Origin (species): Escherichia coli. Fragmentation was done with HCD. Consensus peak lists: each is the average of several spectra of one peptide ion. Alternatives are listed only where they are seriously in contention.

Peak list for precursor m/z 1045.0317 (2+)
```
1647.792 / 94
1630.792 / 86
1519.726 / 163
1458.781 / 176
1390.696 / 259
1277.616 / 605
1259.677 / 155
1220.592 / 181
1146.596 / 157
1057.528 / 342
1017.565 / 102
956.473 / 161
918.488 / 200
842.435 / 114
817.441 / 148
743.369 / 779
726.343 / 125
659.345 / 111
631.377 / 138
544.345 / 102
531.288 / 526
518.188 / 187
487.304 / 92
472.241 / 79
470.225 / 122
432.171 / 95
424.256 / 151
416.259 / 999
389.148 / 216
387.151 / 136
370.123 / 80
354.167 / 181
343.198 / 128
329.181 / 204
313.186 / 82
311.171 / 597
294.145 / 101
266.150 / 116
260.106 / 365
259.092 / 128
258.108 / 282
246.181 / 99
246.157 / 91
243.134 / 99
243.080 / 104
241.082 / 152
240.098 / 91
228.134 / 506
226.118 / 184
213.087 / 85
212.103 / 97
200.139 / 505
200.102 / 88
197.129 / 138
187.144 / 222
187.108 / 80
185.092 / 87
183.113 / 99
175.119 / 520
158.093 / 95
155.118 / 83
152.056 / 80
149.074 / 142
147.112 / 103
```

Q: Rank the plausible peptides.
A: NITLQELGYTNVPDDGLAR
Reliability: confident

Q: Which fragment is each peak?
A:
- 416.259: y(4)
- 743.369: y(7)
- 1277.616: y(12)
- 311.171: b(3)-H2O
- 531.288: y(5)
- 175.119: y(1)
- 228.134: b(2)
- 200.139: a(2)
- 1057.528: y(10)
- 258.108: QE internal
- 1390.696: y(13)
- 329.181: b(3)
- 1220.592: y(11)
- 1519.726: y(14)
- 956.473: y(9)
- 424.256: b(4)-H2O
- 197.129: VP internal
- 343.198: TLQ internal
- 726.343: y(7)-NH3
- 470.225: y(9)-NH3(2+)
- 842.435: y(8)
- 243.134: EL internal
- 158.093: y(1)-NH3
- 1647.792: y(15)
- 240.098: QE-H2O internal
- 246.157: y(2)
- 185.092: PD-CO internal
- 213.087: PD internal
- 472.241: TLQE internal

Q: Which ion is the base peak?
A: m/z 416.259 is labelled y(4), which refers to the last 4 residues (GLAR), charge 1+.

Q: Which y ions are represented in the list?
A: y1, y2, y4, y5, y7, y8, y9, y10, y11, y12, y13, y14 and y15.